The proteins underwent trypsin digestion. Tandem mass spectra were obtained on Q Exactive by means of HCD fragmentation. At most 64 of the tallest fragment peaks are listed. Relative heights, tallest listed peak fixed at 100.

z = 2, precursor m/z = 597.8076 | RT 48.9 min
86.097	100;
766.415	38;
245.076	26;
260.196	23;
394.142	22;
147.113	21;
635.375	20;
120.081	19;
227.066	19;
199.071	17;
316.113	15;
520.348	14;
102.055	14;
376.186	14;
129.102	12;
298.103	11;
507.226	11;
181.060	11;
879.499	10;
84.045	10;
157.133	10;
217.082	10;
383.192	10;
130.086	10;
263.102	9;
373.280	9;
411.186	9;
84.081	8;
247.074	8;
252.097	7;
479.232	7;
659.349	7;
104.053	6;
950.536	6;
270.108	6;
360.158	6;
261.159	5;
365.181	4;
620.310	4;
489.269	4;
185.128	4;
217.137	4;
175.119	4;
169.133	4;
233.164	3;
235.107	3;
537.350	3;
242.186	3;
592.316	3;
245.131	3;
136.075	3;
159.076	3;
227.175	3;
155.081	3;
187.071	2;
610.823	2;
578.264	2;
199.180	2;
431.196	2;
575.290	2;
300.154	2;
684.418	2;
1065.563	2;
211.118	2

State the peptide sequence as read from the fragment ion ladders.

The uncharged mass of the precursor at m/z 597.8076 (2+) is 1193.601 Da.

From the C-terminus, the y series, with water plus one proton (19.018) as its origin:
y1 147.113: +128.095 = K
y2 260.196: +113.083 = L/I
y3 373.280: +113.084 = L/I
y4 520.348: +147.068 = F
y5 635.375: +115.027 = D
y6 766.415: +131.040 = M
y7 879.499: +113.084 = L/I
y8 950.536: +71.037 = A
y9 1065.563: +115.027 = D
What is left from the last y ion to MH+: 129.04 = E

b ladder (N-terminus first), start = proton (1.007):
b2 245.076: +244.069 = perhaps D + E, or M(+15.99) + P (order unknown)
b3 316.113: +71.037 = A

The peptide EDALMDFLLK is the match, with a theoretical mass of 1193.600 Da. The ladders do not distinguish L from I.

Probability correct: 0.99
Fragment annotation: imm(E-H2O) 84.05; imm(K-NH3) 84.08; imm(L/I) 86.10; a1 102.06; imm(M) 104.05; imm(F) 120.08; y1-H2O 129.10; y1-NH3 130.09; y1 147.11; int. AL-CO 157.13; int. DA-CO 159.08; int. AL 185.13; int. DA 187.07; int. LL-CO 199.18; a2 217.08; int. LM-CO 217.14; b2-H2O 227.07; int. LL 227.18; int. FL-CO 233.16; int. DF-CO 235.11; y2-H2O 242.19; b2 245.08; int. LM 245.13; int. MD 247.07; y2 260.20; int. FL 261.16; int. DF 263.10; b3-H2O 298.10; int. DAL 300.15; b3 316.11; int. LMD 360.16; y3 373.28; int. DFL 376.19; int. MDF 394.14; b4-H2O 411.19; int. DALM 431.20; int. DFLL 489.27; int. LMDF 507.23; y4 520.35; y5 635.38; y6 766.42; y7 879.50; y8 950.54; y9 1065.56